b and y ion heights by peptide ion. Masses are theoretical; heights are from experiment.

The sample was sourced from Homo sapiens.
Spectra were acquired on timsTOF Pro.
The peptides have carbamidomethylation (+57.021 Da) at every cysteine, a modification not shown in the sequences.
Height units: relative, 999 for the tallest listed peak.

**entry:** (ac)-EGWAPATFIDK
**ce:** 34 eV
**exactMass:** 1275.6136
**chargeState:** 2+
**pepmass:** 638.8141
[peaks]
(375.2238,645) [y3]
(415.1612,468) [b3]
(486.1983,373) [b4]
(522.2922,816) [y4]
(654.2882,297) [b6]
(755.3359,999) [b7]
(862.4669,557) [y8]
(902.4043,70) [b8]
(1048.5463,228) [y9]
(1130.5153,329) [b10]

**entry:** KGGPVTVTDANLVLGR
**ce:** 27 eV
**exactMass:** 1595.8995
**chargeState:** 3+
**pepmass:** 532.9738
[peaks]
(340.1979,666) [b4]
(345.2245,982) [y3]
(439.2664,366) [b5]
(444.2929,999) [y4]
(520.7722,916) [b11^2]
(540.3140,366) [b6]
(557.3770,560) [y5]
(639.3824,638) [b7]
(671.4199,461) [y6]
(683.3904,472) [b14^2]
(740.4301,444) [b8]
(742.4570,455) [y7]
(855.4570,627) [b9]
(857.4839,794) [y8]
(926.4942,533) [b10]
(958.5316,483) [y9]
(1040.5371,411) [b11]
(1153.6212,450) [b12]

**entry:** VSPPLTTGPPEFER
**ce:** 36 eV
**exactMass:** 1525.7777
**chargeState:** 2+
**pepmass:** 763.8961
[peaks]
(494.2973,369) [b5]
(580.2725,515) [y4]
(753.4141,323) [b8]
(774.3781,530) [y6]
(831.3995,761) [y7]
(932.4472,784) [y8]
(1033.4949,999) [y9]
(1243.6317,353) [y11]

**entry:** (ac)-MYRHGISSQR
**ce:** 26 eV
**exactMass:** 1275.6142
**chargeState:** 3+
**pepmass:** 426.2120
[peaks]
(392.7067,689) [y7^2]
(493.2228,480) [b3]
(590.3256,999) [y5]
(647.3471,999) [y6]
(784.4060,564) [y7]

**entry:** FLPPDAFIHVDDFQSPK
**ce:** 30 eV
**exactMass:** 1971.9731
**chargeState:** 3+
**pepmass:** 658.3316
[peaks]
(261.1598,999) [b2]
(641.3293,554) [b6]
(721.3515,684) [y6]
(808.3912,800) [y14^2]
(836.3785,383) [y7]
(856.9175,240) [y15^2]
(935.4469,719) [y8]
(1072.5059,841) [y9]
(1185.5898,821) [y10]

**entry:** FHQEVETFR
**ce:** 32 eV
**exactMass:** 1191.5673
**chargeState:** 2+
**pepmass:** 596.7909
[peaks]
(285.1346,415) [b2]
(413.1932,189) [b3]
(552.2776,427) [y4]
(651.3461,446) [y5]
(770.3468,729) [b6]
(780.3887,741) [y6]
(908.4472,999) [y7]
(1045.5061,283) [y8]

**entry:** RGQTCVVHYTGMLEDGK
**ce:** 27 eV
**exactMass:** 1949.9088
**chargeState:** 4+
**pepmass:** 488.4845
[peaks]
(319.1612,257) [y3]
(342.1884,315) [b3]
(351.6712,379) [b6^2]
(443.2361,366) [b4]
(448.2038,315) [y4]
(469.7349,385) [b8^2]
(561.2878,154) [y5]
(575.7635,324) [y10^2]
(601.7904,357) [b10^2]
(603.2668,289) [b5]
(630.3011,999) [b11^2]
(702.3351,392) [b6]
(749.3498,360) [y7]
(754.8472,366) [y13^2]
(801.4036,395) [b7]
(850.3975,173) [y8]
(938.4625,392) [b8]
(1150.5198,190) [y10]

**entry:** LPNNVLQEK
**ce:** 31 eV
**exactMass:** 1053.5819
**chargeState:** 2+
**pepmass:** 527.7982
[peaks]
(276.1554,519) [y2]
(404.2140,663) [y3]
(439.2299,336) [b4]
(517.2980,999) [y4]
(538.2984,356) [b5]
(616.3665,376) [y5]
(651.3824,308) [b6]
(730.4094,456) [y6]
(779.4410,384) [b7]
(844.4523,967) [y7]
(908.4836,240) [b8]
(941.5051,691) [y8]

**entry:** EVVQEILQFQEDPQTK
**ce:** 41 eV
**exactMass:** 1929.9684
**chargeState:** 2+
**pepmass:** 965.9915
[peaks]
(328.1867,999) [b3]
(473.2718,705) [y4]
(585.2878,823) [b5]
(588.2988,920) [y5]
(698.3719,793) [b6]
(811.4560,235) [b7]
(939.5146,999) [b8]
(1120.5270,764) [y9]
(1233.6110,382) [y10]
(1346.6951,235) [y11]
(1458.7111,480) [b12]